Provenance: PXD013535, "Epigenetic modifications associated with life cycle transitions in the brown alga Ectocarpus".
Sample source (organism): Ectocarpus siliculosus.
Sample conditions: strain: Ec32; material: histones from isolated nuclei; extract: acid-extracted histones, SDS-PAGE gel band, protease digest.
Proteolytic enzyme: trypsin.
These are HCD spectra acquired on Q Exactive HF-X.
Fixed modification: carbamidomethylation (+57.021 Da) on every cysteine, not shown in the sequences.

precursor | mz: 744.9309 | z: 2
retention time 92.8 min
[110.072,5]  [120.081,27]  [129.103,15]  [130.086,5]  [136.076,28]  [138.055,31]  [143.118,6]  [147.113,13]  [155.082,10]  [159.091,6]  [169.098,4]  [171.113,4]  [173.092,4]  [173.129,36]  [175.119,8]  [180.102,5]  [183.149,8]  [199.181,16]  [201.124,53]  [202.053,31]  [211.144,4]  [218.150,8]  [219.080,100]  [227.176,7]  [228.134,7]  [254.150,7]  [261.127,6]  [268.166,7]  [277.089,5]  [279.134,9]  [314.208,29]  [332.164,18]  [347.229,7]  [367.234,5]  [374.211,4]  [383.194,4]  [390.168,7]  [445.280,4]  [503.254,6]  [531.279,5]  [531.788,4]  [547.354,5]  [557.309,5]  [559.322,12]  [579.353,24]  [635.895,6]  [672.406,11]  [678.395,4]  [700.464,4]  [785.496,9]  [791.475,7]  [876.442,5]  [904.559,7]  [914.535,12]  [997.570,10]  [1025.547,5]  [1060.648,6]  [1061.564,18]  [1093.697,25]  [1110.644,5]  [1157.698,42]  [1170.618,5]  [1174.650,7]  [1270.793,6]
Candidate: AM[Oxidation]LPGVLLM[Oxidation]LASLK, probability 80% / TVLIM[Oxidation]ELINNIAK at M+1, probability 20%
Fragment matches, assuming the first: y1-H2O (129.103) | y1-NH3 (130.086) | y1 (147.113) | b2-CH4SO (155.082) | b2 (219.080) | internal PGV (254.150) | b3-CH4SO (268.166) | b3 (332.164) | y3 (347.229) | internal LPGV (367.234) | internal LLM[Oxidation] (374.211) | y11-CH4SO++ (547.354) | y11++ (579.353) | y12++ (635.895) | y7 (791.475) | y8 (904.559) | y10 (1060.648) | y11-CH4SO (1093.697) | y11 (1157.698) | y12 (1270.793)